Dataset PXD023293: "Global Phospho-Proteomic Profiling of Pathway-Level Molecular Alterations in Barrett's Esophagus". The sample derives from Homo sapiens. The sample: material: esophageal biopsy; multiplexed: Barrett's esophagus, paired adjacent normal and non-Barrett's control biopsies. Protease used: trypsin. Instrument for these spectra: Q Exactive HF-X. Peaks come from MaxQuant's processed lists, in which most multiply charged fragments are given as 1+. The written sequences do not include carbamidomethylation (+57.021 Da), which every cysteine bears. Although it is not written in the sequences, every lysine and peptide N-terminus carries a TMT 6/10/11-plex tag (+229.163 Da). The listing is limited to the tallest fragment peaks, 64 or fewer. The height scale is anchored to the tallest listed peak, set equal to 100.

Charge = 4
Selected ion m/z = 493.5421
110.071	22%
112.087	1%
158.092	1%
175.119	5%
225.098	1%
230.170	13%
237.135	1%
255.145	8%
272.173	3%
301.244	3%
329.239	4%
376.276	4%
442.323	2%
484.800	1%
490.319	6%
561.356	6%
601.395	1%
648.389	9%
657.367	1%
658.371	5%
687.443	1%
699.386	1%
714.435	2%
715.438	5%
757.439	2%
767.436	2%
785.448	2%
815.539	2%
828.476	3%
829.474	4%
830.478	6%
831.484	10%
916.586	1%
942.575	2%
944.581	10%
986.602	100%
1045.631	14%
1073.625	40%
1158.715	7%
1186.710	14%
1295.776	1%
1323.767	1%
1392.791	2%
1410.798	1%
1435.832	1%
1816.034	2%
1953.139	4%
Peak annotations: 376.276 y1 +K, 490.319 y2 +N, 561.356 y3 +A, 648.389 y4 +S, 785.448 y5 +H, 329.239 b1 +V, 815.539 b3 +KE, 944.581 b4 +E, 1073.625 b5 +E, 1186.710 b6 +I, 1323.767 b7 +H, 1410.798 b8 +S, 767.436 y5-H2O, 1392.791 b8-H2O, 301.244 a1, 916.586 a4, 1045.631 a5, 1158.715 a6, 1295.776 a7, 110.071 Imm-H, 230.170 tag ion
Putative peptide: VKEEEIHSANK, probability 0.99
Elemental formula: C78[13C]12H150N19[15N]3O26 | Error: -0.6 ppm | Intensity explained: 49% | Bonds covered: 9 of 10 | Protein match: Rho guanine nucleotide exchange factor 10-like protein (ARHGEF10L, Q9HCE6) | Location: 701-711 | Taxon: Homo sapiens | Neutral mass: 1970.139 Da